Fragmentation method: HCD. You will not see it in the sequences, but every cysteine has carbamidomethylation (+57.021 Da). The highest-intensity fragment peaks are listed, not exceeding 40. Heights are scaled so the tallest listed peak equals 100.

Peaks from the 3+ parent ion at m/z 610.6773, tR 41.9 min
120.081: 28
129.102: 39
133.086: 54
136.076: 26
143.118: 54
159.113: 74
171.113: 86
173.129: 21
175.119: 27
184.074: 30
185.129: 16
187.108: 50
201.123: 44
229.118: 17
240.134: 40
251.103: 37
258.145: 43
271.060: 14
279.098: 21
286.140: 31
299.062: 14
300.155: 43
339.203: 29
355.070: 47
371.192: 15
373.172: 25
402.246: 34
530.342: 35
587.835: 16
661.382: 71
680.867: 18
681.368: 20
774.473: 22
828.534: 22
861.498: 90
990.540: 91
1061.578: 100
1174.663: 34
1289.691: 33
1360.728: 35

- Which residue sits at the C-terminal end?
  Arginine, i.e. R.

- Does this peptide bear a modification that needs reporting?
  No modification to report.

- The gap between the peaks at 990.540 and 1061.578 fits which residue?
  Gap of 71.038 observed, consistent with residue mass 71.037 for alanine (A).

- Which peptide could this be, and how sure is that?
  IGLSVADLAESIMKNLR (95%)

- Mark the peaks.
  1061.58 (y9), 990.54 (y8), 861.50 (y7), 171.11 (b2), 159.11 (int. SV-28), 661.38 (y5), 143.12 (a2), 187.11 (int. SV), 201.12 (int. LS), 300.16 (int. ADL), 258.15 (int. GLS), 240.13 (int. GLS-18), 1360.73 (y12), 530.34 (y4), 1174.66 (y10), 402.25 (y3), 1289.69 (y11), 286.14 (int. VAD), 175.12 (y1), 373.17 (int. SVAD), 774.47 (y6), 173.13 (int. LS-28), 681.37 (y12^2+i), 680.87 (y12^2), 229.12 (int. DL), 185.13 (int. LA), 587.84 (y10^2), 371.19 (int. ADLA)

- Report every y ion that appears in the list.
  y1, y3, y4, y5, y6, y7, y8, y9, y10, y11 and y12.

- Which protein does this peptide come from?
  L-lactate dehydrogenase A chain (LDHA, P00338), residues 252 to 268.

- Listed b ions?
  b2.